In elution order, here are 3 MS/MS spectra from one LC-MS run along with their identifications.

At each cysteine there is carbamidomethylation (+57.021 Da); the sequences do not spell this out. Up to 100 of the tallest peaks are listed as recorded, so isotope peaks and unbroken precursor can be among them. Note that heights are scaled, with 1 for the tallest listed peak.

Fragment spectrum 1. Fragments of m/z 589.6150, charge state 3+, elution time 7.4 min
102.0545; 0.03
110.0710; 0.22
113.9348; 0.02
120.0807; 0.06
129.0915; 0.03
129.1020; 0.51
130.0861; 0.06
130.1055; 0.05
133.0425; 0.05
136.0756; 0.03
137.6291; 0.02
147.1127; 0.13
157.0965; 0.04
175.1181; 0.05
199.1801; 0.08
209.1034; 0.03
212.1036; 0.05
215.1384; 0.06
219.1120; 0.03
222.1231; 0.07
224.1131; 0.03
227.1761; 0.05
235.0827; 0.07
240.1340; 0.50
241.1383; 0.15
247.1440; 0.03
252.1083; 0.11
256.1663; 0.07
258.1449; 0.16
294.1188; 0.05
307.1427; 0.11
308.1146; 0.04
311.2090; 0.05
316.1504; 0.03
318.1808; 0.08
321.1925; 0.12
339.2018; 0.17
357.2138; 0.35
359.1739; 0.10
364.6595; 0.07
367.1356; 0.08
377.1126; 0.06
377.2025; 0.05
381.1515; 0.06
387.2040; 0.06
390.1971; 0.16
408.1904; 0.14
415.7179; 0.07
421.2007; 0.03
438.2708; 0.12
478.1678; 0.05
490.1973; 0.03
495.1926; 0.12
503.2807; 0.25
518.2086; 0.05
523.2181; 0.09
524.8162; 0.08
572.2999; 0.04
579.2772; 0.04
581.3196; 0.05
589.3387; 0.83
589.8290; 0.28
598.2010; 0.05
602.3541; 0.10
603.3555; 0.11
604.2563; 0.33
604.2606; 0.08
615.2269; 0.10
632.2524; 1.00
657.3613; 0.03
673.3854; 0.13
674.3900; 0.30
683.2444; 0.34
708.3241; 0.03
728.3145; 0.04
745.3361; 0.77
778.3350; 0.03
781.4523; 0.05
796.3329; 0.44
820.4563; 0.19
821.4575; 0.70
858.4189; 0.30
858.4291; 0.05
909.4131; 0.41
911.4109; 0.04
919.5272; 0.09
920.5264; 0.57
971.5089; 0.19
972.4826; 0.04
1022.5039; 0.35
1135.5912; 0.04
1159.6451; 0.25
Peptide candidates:
  NHDQHLLLLCDTCK - very high
Backbone bonds with an ion: 12 of 13
What each peak is:
110.07 imm H
129.10 y1-H2O
130.09 y1-NH3
130.11 y1-H2O 13C
133.04 imm C(cam)
147.11 y1
199.18 internal LL-CO
224.11 a2
227.18 internal LL
235.08 b2-NH3
252.11 b2
307.14 y2
308.11 b5-NH3++
364.66 b6-NH3++
367.14 b3
377.11 internal CDT
381.15 internal HDQ
387.20 internal LLC
408.19 y3
421.20 b7-NH3++
478.17 b4-NH3
490.20 internal LCDT
495.19 b4
518.21 internal HDQH
523.22 y4
604.26 a5
615.23 b5-NH3
632.25 b5
683.24 y5
728.31 b6-NH3
745.34 b6
796.33 y6
858.42 b7
909.41 y7
971.51 b8
1022.50 y8
1135.59 y9

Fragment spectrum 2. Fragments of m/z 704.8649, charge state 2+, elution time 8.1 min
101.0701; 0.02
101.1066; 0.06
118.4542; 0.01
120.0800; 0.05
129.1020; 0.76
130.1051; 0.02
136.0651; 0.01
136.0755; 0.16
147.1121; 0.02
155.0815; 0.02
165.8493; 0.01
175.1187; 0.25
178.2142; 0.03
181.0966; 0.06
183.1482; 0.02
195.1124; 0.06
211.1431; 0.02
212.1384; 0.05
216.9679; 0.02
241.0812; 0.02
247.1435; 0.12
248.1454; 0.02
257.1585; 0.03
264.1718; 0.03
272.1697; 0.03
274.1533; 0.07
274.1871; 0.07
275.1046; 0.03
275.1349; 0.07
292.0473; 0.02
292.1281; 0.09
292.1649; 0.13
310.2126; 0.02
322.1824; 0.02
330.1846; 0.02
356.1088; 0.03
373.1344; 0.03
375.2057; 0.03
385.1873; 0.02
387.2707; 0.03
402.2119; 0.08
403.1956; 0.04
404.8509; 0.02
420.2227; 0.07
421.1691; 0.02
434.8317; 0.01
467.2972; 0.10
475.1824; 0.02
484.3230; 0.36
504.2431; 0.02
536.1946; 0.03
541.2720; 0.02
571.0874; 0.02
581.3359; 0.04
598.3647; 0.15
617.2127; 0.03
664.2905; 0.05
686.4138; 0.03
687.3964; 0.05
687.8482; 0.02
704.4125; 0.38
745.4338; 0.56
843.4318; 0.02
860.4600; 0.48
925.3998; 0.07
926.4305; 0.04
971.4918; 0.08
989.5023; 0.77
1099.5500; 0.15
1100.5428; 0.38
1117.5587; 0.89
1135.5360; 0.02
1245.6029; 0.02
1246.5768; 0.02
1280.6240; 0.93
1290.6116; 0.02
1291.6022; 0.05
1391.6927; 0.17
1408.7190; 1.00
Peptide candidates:
  KYQEDFNPLVR - very high
Backbone bonds with an ion: 10 of 10
What each peak is:
101.07 imm Q
101.11 a1
120.08 imm F
136.08 imm Y
175.12 y1
183.15 internal PL-CO
211.14 internal PL
257.16 y2-NH3
264.17 a2
274.15 b2-H2O
274.19 y2
275.13 b2-NH3
292.13 internal YQ
292.16 b2
310.21 internal PLV
373.13 internal QED
387.27 y3
402.21 b3-H2O
403.20 b3-NH3
420.22 b3
421.17 internal YQE
467.30 y4-NH3
484.32 y4
536.19 internal YQED
581.34 y5-NH3
598.36 y5
664.29 b5
745.43 y6
843.43 y7-NH3
860.46 y7
925.40 b7
971.49 y8-H2O
989.50 y8
1099.55 y9-H2O
1100.54 y9-NH3
1117.56 y9
1135.54 b9
1280.62 y10
1408.72 prec

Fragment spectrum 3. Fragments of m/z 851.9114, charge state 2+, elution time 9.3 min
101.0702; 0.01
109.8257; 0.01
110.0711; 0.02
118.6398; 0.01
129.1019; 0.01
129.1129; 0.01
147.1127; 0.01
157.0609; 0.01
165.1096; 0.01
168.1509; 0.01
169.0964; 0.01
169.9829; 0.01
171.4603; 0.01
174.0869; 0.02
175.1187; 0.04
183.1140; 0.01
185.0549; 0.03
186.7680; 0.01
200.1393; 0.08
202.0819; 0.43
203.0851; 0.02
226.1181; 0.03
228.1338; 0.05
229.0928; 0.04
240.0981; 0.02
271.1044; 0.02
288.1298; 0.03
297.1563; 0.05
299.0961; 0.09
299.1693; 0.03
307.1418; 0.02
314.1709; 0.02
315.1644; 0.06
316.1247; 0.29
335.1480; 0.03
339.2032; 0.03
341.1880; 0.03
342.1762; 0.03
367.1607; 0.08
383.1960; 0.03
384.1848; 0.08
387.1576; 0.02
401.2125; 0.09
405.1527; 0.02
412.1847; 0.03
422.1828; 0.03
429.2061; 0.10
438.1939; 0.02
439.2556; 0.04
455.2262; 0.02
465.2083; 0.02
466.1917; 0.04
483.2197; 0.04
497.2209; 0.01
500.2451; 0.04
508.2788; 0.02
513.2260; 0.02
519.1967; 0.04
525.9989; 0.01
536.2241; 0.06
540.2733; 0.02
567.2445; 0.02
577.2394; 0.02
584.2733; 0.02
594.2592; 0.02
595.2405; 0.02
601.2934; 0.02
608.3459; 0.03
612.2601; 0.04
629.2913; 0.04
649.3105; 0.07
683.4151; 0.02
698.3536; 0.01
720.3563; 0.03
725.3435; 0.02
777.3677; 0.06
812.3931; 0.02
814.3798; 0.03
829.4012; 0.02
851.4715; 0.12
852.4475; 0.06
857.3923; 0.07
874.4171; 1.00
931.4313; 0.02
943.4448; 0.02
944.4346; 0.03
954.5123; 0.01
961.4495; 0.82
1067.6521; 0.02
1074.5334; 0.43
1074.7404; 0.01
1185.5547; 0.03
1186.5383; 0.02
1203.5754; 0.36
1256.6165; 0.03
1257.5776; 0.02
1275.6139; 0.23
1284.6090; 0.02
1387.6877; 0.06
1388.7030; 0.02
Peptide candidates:
  SNNIAELSPGAINSCR - very high
Backbone bonds with an ion: 13 of 15
What each peak is:
129.11 imm R
174.09 a2
175.12 y1
185.05 b2-NH3
200.14 internal NI-CO
202.08 b2
203.09 b2 13C
226.12 internal PGA
228.13 internal NI
229.09 internal NN
288.13 a3
297.16 internal INS-H2O
299.10 b3-NH3
299.17 internal NIA
314.17 internal IAE
315.16 internal INS
316.12 b3
335.15 y2
339.20 internal PGAI
342.18 internal NNI
401.21 a4
405.15 y3-NH3
412.18 b4-NH3
422.18 y3
429.21 b4
483.22 b5-NH3
500.25 b5
519.20 y4-NH3
536.22 y4
540.27 internal PGAINS
601.29 a6
612.26 b6-NH3
629.29 b6
649.31 y5
725.34 b7-NH3
777.37 y7
829.40 b8
857.39 y8-NH3
874.42 y8
943.44 y9-H2O
944.43 y9-NH3
961.45 y9
1074.53 y10
1185.55 y11-H2O
1186.54 y11-NH3
1203.58 y11
1256.62 y12-H2O
1257.58 y12-NH3
1387.69 y13
1388.70 y13 13C

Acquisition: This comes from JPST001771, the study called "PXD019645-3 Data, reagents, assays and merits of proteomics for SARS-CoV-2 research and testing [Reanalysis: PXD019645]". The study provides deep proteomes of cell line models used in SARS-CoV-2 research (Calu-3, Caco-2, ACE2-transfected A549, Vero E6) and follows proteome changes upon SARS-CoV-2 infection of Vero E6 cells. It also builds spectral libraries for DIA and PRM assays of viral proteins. Conditions of this sample: material: cells. The enzyme used for digestion was trypsin. Note that the instrument was Orbitrap Fusion Lumos.